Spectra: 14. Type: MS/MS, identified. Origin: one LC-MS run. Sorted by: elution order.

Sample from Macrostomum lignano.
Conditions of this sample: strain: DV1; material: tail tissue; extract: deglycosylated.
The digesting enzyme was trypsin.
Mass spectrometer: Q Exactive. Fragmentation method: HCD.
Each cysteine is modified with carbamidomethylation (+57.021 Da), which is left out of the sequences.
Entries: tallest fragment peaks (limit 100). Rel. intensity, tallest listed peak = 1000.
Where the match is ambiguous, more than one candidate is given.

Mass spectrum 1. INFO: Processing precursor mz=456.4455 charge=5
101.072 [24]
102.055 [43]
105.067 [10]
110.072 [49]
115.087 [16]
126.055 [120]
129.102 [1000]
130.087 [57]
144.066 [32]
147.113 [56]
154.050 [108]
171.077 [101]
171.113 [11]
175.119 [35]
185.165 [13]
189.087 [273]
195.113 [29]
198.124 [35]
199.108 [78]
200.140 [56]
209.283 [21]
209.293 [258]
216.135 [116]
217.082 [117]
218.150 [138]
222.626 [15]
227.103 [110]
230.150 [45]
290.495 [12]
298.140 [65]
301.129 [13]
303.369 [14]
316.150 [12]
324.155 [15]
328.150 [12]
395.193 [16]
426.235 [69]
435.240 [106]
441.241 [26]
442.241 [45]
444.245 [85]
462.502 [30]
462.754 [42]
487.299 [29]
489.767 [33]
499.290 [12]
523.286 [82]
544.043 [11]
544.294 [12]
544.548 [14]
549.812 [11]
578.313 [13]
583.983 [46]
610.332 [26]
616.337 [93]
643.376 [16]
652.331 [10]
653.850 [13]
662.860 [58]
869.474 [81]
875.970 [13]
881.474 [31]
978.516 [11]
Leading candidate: SESKPPEAKPETKPEAKPEAK (confidence 0.99)
Calculated mass: 2277.1852 Da; Precursor error: +2.6 ppm
Fragment matches: y1 (147.113) | y2 (218.150) | y4 (444.245) | y4++ (222.626) | y6 (643.376) | y8 (869.474) | y8++ (435.240) | y8+++ (290.495) | y9++ (499.290) | y10++ (549.812) | y12++ (662.860) | y12+++ (442.241) | y16+++ (583.983) | y17+++ (616.337) | b2 (217.082) | y1-H2O (129.102) | y1-NH3 (130.087) | y2-H2O (200.140) | y4-H2O (426.235) | y12-H2O++ (653.850) | a2 (189.087) | internal PEA (298.140) | internal PPE (324.155) | internal PET (328.150) | internal PPEA (395.193) | internal PPEAK (523.286) | internal PEAKPE (652.331) | immonium E (102.055)

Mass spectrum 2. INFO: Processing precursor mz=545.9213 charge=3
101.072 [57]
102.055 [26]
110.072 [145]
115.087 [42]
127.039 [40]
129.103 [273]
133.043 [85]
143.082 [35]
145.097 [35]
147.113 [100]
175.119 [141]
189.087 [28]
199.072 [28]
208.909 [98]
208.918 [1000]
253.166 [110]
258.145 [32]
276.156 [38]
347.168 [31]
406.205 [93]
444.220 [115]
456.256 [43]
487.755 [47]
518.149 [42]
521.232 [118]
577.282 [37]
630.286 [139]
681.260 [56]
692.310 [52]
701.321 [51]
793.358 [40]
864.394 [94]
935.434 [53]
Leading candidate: KASDNNAAATDATEEK (confidence 0.99)
Calculated mass: 1634.7384 Da; Precursor error: +2.3 ppm; Protein match: Uncharacterized protein (BOX15_Mlig021163g1, A0A267E1M5)
Fragment matches: y1 (147.113) | y2 (276.156) | y5 (577.282) | y6 (692.310) | y7 (793.358) | y8 (864.394) | y9 (935.434) | b6 (630.286) | b7 (701.321) | y1-H2O (129.103) | y2-H2O (258.145) | b11-H2O++ (521.232) | immonium E (102.055)

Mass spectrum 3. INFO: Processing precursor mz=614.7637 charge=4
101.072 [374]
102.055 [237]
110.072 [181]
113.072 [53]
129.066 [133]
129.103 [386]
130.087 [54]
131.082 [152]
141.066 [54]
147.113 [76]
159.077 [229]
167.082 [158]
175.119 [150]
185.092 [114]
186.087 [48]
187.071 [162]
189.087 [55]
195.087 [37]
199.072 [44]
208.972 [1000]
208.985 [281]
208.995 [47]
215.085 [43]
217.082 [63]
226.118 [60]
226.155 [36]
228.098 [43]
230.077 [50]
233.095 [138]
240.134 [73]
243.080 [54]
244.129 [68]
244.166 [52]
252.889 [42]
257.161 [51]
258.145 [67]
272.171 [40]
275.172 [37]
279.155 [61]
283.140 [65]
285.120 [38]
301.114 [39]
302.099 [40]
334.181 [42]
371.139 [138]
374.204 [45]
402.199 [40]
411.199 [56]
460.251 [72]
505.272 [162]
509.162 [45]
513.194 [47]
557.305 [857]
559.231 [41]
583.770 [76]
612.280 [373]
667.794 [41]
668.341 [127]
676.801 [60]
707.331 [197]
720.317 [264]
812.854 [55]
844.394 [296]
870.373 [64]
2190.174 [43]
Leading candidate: ASSGVEGEDGGASEGGAGHHSDTTQR (confidence 0.90)
Calculated mass: 2455.0232 Da; Precursor error: +1.0 ppm
Fragment matches: y1 (175.119) | y4 (505.272) | y6 (707.331) | y7 (844.394) | y11++ (583.770) | y12++ (612.280) | y13++ (676.801) | y14++ (720.317) | y17++ (812.854) | y18++ (870.373) | b2 (159.077) | b5 (402.199) | y13-H2O++ (667.794) | b2-H2O (141.066) | b3-H2O (228.098) | b4-H2O (285.120) | a2 (131.082) | a5 (374.204) | internal GGA (186.087) | internal SGV-H2O (226.118) | internal DGG (230.077) | internal SGV (244.129) | internal DGGA (301.114) | internal GED (302.099) | immonium Q (101.072) | immonium E (102.055) | immonium H (110.072)

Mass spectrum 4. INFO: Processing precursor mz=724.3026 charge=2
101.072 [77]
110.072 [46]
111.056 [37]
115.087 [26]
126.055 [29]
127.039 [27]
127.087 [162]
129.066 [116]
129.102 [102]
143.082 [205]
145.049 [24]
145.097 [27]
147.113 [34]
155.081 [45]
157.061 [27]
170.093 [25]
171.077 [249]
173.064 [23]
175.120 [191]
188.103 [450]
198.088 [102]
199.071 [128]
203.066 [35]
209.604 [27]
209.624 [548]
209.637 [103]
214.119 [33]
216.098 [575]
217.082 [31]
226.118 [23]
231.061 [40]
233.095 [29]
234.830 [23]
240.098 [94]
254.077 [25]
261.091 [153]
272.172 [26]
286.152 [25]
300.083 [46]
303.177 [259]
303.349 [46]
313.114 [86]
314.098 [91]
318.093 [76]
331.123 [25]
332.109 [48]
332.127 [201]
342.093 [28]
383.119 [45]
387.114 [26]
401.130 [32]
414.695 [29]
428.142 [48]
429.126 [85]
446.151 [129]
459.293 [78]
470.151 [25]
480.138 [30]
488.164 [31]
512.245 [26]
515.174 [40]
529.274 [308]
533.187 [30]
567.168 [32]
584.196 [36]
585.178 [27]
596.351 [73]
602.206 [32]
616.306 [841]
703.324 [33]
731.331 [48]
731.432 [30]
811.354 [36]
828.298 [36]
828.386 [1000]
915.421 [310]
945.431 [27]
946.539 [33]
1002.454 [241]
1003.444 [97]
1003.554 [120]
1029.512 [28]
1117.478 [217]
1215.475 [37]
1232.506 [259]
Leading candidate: NTDDSSPDSPEQR (confidence 0.99)
Calculated mass: 1446.5859 Da; Precursor error: +3.3 ppm
Fragment matches: y1 (175.120) | y2 (303.177) | y4 (529.274) | y5 (616.306) | y6 (731.331) | y7 (828.386) | y7++ (414.695) | y8 (915.421) | y9 (1002.454) | y10 (1117.478) | y11 (1232.506) | b2 (216.098) | b3 (331.123) | b4 (446.151) | b5 (533.187) | y2-NH3 (286.152) | y4-NH3 (512.245) | y7-NH3 (811.354) | y11-NH3 (1215.475) | b2-H2O (198.088) | b2-NH3 (199.071) | b3-H2O (313.114) | b3-NH3 (314.098) | b4-H2O (428.142) | b4-NH3 (429.126) | b5-H2O (515.174) | b6-H2O (602.206) | a2 (188.103) | internal DS (203.066) | internal TD (217.082) | internal DD (231.061) | internal DDS-H2O (300.083) | internal DDS (318.093) | internal TDD (332.109) | immonium Q (101.072)

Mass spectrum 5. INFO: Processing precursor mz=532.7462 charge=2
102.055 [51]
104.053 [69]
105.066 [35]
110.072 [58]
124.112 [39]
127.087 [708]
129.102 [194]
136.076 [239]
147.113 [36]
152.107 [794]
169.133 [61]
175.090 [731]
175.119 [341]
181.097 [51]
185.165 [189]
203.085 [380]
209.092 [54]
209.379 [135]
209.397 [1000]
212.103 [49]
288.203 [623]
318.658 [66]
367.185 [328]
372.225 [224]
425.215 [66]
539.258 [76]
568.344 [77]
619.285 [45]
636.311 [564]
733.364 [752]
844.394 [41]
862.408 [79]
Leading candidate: AMEPPNYSR (confidence 0.99)
Calculated mass: 1063.4757 Da; Precursor error: +2.0 ppm
Fragment matches: y1 (175.119) | y3 (425.215) | y4 (539.258) | y5 (636.311) | y5++ (318.658) | y6 (733.364) | y6++ (367.185) | y7 (862.408) | b2 (203.085) | y5-NH3 (619.285) | y7-H2O (844.394) | a2 (175.090) | internal PN (212.103) | immonium E (102.055) | immonium M (104.053) | immonium Y (136.076)

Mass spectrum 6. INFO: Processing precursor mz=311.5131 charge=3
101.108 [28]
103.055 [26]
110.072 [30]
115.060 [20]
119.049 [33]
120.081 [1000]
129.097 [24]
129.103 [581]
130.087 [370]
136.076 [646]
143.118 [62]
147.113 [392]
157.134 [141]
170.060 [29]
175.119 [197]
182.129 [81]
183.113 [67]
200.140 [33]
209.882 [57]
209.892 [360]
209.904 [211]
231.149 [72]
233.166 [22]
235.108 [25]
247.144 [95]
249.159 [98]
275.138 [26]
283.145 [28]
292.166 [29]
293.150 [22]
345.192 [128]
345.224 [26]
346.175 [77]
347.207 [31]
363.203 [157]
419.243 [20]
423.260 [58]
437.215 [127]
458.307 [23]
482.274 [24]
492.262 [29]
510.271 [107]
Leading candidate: KAYFIYK (confidence 0.90)
Calculated mass: 931.5167 Da; Precursor error: +0.8 ppm
Fragment matches: y1 (147.113) | y3 (423.260) | b2 (200.140) | b3 (363.203) | b4 (510.271) | y1-H2O (129.103) | y1-NH3 (130.087) | y2-H2O (292.166) | y2-NH3 (293.150) | b2-H2O (182.129) | b2-NH3 (183.113) | b3-H2O (345.192) | b3-NH3 (346.175) | b4-H2O (492.262) | a1 (101.108) | a4 (482.274) | internal AY (235.108) | immonium F (120.081) | immonium Y (136.076)

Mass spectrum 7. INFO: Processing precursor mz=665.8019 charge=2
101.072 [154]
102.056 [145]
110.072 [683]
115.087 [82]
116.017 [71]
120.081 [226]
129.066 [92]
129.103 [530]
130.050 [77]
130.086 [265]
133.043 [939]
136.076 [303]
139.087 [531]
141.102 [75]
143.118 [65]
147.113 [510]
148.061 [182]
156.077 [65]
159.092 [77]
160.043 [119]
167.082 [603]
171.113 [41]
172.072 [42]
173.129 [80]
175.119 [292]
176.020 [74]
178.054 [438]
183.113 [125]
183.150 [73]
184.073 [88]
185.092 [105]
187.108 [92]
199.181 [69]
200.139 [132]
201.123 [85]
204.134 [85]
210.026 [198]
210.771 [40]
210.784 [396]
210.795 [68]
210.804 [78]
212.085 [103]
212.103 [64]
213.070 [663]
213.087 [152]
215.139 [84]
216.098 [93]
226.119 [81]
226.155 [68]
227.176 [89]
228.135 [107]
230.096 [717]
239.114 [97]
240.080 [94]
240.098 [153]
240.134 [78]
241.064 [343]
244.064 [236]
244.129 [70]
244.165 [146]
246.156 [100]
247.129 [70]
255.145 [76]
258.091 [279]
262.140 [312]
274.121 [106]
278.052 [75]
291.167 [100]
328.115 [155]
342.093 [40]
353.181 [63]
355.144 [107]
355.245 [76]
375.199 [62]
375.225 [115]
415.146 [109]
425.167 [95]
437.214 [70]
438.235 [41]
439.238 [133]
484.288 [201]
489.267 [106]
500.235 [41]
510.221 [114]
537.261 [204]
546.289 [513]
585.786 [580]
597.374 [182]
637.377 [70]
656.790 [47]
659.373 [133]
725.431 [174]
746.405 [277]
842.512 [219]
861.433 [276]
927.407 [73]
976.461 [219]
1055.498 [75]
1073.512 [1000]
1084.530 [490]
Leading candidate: CPPDDSIGNLDK (confidence 0.99)
Calculated mass: 1329.5871 Da; Precursor error: +1.6 ppm; Protein match: Uncharacterized protein (BOX15_Mlig028719g1, A0A267GZH4)
Fragment matches: y1 (147.113) | y2 (262.140) | y3 (375.225) | y4 (489.267) | y5 (546.289) | y6 (659.373) | y7 (746.405) | y8 (861.433) | y9 (976.461) | y10 (1073.512) | y10++ (537.261) | y11++ (585.786) | b2 (258.091) | b3 (355.144) | y1-H2O (129.103) | y1-NH3 (130.086) | y2-H2O (244.129) | y10-H2O (1055.498) | b2-H2O (240.080) | a1 (133.043) | a2 (230.096) | precursor-H2O++ (656.790) | internal PDD (328.115) | internal PDDS (415.146) | internal PPDD (425.167)

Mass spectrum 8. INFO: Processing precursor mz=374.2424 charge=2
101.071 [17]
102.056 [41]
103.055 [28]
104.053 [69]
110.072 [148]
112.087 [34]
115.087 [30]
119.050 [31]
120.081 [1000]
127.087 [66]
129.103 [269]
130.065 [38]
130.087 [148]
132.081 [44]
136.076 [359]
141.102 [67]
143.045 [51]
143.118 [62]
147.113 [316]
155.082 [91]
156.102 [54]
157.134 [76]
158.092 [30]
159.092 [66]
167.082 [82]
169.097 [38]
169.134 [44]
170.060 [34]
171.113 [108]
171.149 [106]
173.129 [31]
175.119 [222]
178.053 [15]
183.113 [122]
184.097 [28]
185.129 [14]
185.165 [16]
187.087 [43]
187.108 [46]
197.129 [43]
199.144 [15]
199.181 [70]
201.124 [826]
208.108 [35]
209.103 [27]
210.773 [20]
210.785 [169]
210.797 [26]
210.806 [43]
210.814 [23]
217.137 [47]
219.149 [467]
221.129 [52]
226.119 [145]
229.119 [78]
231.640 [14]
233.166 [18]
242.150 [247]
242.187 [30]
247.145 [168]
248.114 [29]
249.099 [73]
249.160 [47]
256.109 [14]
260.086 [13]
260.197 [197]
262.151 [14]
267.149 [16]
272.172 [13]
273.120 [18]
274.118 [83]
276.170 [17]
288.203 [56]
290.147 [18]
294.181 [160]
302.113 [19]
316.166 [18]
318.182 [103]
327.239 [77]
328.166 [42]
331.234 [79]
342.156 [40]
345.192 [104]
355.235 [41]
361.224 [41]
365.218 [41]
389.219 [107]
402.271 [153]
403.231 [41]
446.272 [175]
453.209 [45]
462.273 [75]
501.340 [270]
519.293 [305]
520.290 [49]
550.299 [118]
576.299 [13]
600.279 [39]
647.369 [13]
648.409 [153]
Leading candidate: VFVAAIK (confidence 0.99)
Calculated mass: 746.4691 Da; Precursor error: +1.6 ppm
Fragment matches: y1 (147.113) | y2 (260.197) | y3 (331.234) | y4 (402.271) | y5 (501.340) | y6 (648.409) | b2 (247.145) | y1-H2O (129.103) | y1-NH3 (130.087) | y2-H2O (242.187) | a2 (219.149) | internal VAA (242.150) | internal FVA (318.182) | internal VAAI (355.235) | internal FVAA (389.219) | immonium F (120.081)

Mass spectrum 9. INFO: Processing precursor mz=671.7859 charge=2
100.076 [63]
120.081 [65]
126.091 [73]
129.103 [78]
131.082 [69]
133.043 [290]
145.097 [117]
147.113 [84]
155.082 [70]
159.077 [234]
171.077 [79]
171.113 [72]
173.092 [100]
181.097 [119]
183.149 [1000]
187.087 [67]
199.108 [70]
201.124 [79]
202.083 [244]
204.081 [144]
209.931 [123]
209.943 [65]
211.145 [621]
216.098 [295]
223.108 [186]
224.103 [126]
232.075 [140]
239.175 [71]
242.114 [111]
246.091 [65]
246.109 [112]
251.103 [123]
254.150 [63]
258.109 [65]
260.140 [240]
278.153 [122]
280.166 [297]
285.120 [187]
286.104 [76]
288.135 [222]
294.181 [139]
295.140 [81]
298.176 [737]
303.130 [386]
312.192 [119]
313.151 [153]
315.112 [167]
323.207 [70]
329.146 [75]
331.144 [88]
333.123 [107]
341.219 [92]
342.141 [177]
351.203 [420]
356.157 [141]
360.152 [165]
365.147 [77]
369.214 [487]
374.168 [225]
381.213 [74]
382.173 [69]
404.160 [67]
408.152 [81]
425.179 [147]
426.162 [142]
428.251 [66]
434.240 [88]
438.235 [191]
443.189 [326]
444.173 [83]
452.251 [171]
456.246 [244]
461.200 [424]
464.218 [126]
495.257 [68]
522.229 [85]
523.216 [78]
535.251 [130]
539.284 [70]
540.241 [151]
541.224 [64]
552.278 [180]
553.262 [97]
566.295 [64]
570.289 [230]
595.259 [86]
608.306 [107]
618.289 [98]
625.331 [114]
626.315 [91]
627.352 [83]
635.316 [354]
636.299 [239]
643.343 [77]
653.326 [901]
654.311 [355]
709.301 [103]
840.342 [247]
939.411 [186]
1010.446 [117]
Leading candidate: ATCAVMNMGEMK (confidence 0.90)
Calculated mass: 1341.5549 Da; Precursor error: +1.7 ppm
Fragment matches: y1 (147.113) | y2 (278.153) | y4 (464.218) | y5 (595.259) | y6 (709.301) | y7 (840.342) | y8 (939.411) | y9 (1010.446) | b2 (173.092) | b3 (333.123) | b4 (404.160) | y1-H2O (129.103) | y8-H2O++ (461.200) | b2-H2O (155.082) | b3-H2O (315.112) | a2 (145.097) | immonium C(cam) (133.043)

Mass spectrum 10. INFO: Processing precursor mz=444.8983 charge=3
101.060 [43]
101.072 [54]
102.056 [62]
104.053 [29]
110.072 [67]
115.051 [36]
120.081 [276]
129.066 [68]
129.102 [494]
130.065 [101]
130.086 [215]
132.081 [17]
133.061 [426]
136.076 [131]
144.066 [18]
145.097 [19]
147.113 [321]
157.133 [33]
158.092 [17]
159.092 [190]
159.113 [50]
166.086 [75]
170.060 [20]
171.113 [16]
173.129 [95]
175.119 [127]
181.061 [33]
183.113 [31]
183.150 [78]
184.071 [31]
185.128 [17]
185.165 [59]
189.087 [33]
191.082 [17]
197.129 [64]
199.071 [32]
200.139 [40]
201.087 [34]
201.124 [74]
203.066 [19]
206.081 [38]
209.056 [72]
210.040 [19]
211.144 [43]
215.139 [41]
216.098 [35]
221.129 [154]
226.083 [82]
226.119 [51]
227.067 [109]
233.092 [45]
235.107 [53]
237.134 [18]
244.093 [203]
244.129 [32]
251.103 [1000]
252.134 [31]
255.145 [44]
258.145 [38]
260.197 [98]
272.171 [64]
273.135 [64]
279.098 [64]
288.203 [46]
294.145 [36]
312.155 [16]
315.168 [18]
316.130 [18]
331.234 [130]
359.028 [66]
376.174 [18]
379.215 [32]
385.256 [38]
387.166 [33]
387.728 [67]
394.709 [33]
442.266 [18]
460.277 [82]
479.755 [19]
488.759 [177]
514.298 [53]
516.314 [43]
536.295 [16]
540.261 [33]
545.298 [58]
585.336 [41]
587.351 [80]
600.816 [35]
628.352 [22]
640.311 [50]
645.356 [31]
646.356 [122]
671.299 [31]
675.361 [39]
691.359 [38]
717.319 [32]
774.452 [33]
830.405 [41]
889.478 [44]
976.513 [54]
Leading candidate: DQLSDKWEALK (confidence 0.99)
Calculated mass: 1331.6721 Da; Precursor error: +0.7 ppm
Fragment matches: y1 (147.113) | y2 (260.197) | y3 (331.234) | y4 (460.277) | y5 (646.356) | y6 (774.452) | y6++ (387.728) | y7 (889.478) | y8 (976.513) | y8++ (488.759) | y9++ (545.298) | b2 (244.093) | y1-H2O (129.102) | y1-NH3 (130.086) | y4-H2O (442.266) | y5-NH3++ (315.168) | y6-NH3++ (379.215) | y8-H2O++ (479.755) | y9-H2O++ (536.295) | y10-NH3++ (600.816) | b2-H2O (226.083) | b2-NH3 (227.067) | a2 (216.098) | internal WEA (387.166) | immonium Q (101.072) | immonium E (102.056) | immonium W (159.092)

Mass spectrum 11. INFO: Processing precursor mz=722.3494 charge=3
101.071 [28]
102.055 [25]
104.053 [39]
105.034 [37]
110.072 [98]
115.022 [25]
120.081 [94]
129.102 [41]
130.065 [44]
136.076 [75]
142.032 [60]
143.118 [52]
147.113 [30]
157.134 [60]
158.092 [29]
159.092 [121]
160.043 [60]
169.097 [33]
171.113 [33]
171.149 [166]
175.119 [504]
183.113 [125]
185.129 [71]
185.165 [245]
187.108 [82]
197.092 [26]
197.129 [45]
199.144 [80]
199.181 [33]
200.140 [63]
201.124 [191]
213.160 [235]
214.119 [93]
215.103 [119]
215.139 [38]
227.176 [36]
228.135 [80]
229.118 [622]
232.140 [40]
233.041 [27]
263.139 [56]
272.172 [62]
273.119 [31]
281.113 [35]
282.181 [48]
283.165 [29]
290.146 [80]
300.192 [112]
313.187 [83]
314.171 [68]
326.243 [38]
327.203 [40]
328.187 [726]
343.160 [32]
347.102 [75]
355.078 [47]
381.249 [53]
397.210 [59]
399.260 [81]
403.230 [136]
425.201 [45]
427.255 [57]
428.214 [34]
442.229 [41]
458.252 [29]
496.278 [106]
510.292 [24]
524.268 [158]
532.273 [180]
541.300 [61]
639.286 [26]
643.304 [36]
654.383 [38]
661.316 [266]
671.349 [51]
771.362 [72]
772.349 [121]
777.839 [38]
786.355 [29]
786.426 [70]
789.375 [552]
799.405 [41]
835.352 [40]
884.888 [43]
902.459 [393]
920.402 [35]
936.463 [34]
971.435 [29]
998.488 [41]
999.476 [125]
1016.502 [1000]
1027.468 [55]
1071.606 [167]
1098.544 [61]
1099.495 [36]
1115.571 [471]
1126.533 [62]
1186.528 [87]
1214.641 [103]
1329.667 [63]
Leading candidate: VLIAVDGSSHSQNAFDWYR (confidence 0.90)
Calculated mass: 2164.0338 Da; Precursor error: -3.4 ppm
Fragment matches: y1 (175.119) | y3 (524.268) | y4 (639.286) | y5 (786.355) | y7 (971.435) | y8 (1099.495) | y9 (1186.528) | y13++ (777.839) | y14++ (835.352) | y15++ (884.888) | y16++ (920.402) | b2 (213.160) | b3 (326.243) | y1-NH3 (158.092) | a2 (185.165) | immonium Q (101.071) | immonium H (110.072) | immonium F (120.081) | immonium Y (136.076) | immonium W (159.092)
Probable second peptide in the scan: LDVVNLQEELDR/2 at m/z 721.88, with b2 (229.118) | y2 (290.146) | b3 (328.187) | y3 (403.230) | b4 (427.255) | y4 (532.273) | b5 (541.300) | b6 (654.383) | y5 (661.316) | y6 (789.375) | y7 (902.459) | y8 (1016.502) | y9 (1115.571) | y10 (1214.641) | y11 (1329.667)

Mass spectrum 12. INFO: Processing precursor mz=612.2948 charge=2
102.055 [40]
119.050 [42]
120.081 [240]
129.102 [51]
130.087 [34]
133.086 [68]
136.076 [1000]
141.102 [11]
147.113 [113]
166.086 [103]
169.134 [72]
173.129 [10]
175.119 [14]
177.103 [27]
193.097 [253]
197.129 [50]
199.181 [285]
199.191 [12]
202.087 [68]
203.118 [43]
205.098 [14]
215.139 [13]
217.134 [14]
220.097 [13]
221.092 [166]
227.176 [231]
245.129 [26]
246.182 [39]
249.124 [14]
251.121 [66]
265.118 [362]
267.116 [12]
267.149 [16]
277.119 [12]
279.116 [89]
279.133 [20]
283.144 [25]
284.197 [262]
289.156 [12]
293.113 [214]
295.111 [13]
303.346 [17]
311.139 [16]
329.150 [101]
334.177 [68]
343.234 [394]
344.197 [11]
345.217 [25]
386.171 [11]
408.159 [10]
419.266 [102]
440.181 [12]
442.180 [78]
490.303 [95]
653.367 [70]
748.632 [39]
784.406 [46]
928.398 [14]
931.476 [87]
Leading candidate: YEFMYFPVK (confidence 0.99)
Calculated mass: 1222.5733 Da; Precursor error: +1.5 ppm
Fragment matches: y1 (147.113) | y2 (246.182) | y3 (343.234) | y4 (490.303) | y5 (653.367) | y6 (784.406) | y7 (931.476) | b2 (293.113) | b3 (440.181) | y1-H2O (129.102) | y1-NH3 (130.087) | a2 (265.118) | internal PV-CO (169.134) | internal PV (197.129) | internal FP-CO (217.134) | internal FP (245.129) | internal EF-CO (249.124) | internal FM-CO (251.121) | internal MY-CO (267.116) | internal EF (277.119) | internal FM (279.116) | internal YF-CO (283.144) | internal MY (295.111) | internal YF (311.139) | internal FPV (344.197) | internal EFM (408.159) | internal FMY (442.180) | immonium E (102.055) | immonium F (120.081) | immonium Y (136.076)

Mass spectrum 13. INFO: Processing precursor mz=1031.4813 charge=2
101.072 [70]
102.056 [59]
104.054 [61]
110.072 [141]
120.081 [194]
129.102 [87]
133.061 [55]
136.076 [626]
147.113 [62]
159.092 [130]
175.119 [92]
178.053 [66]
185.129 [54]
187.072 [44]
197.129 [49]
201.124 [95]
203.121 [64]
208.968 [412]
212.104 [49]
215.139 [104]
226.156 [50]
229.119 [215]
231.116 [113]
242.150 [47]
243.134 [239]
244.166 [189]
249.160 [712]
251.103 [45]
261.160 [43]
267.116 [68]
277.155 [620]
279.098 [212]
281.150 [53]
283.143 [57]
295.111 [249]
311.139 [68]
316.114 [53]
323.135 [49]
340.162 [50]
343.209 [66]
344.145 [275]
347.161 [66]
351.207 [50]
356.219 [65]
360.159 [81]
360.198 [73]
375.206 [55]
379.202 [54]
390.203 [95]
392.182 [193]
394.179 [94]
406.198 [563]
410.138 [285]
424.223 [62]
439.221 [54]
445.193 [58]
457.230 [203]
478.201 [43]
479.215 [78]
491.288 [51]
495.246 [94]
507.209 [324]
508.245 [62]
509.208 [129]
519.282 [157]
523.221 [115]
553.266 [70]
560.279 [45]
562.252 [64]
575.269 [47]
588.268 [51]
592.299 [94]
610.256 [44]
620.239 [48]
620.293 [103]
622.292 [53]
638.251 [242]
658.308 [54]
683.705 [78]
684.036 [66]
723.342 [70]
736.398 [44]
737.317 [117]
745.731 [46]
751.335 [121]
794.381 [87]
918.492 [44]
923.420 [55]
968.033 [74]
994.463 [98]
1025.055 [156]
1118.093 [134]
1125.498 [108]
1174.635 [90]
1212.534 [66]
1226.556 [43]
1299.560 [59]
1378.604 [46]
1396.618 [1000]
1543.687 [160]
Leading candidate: YIELFPSSMAEAYAEANR (confidence 0.99)
Calculated mass: 2060.9513 Da; Precursor error: -1.6 ppm
Fragment matches: y1 (175.119) | y3 (360.198) | y5 (560.279) | y6 (723.342) | y7 (794.381) | y8 (923.420) | y9 (994.463) | y10 (1125.498) | y11 (1212.534) | y12 (1299.560) | y13 (1396.618) | y14 (1543.687) | b2 (277.155) | b3 (406.198) | b4 (519.282) | y13-H2O (1378.604) | a2 (249.160) | a4 (491.288) | internal IEL (356.219) | internal ELF (390.203) | immonium E (102.056) | immonium M (104.054) | immonium F (120.081) | immonium Y (136.076)

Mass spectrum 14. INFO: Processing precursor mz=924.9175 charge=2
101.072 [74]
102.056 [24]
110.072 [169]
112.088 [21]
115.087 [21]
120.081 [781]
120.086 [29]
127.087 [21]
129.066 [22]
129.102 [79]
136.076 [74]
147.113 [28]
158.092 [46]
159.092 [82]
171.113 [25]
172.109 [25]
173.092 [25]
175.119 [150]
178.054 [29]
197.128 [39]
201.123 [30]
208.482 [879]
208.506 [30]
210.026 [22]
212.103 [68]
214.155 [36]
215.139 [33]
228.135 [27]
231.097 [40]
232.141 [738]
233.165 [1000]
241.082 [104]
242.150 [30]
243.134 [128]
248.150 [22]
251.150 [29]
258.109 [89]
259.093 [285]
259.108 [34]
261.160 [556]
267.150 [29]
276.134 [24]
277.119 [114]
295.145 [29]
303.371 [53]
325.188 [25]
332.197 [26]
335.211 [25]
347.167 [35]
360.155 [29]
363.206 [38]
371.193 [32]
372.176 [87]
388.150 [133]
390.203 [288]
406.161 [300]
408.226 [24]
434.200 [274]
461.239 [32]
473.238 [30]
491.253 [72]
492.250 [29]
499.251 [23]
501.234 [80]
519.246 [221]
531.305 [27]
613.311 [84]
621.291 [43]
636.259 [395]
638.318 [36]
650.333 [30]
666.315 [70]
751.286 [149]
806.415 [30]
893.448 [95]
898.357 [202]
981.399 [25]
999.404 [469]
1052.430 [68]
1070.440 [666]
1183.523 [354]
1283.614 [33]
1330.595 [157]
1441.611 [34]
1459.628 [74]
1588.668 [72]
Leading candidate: FIEEFLATFDSDSDGR (confidence 0.99)
Calculated mass: 1847.8214 Da; Precursor error: -0.5 ppm
Fragment matches: y1 (175.119) | y2 (232.141) | y3 (347.167) | y4 (434.200) | y6 (636.259) | y7 (751.286) | y8 (898.357) | y9 (999.404) | y10 (1070.440) | y11 (1183.523) | y12 (1330.595) | y13 (1459.628) | y14 (1588.668) | b2 (261.160) | b3 (390.203) | b4 (519.246) | b5 (666.315) | y1-NH3 (158.092) | y9-H2O (981.399) | y10-H2O (1052.430) | b4-H2O (501.234) | a2 (233.165) | a4 (491.253) | a5 (638.318) | internal AT (173.092) | internal IE-CO (215.139) | internal EE-CO (231.097) | internal EE-H2O (241.082) | internal IE (243.134) | internal EE (259.093) | internal EF-H2O (259.108) | internal EF (277.119) | internal FLA (332.197) | internal IEE (372.176) | internal EEF-H2O (388.150) | internal EEF (406.161) | internal EFLA (461.239) | immonium E (102.056) | immonium R-NH3 (112.088) | immonium F (120.081)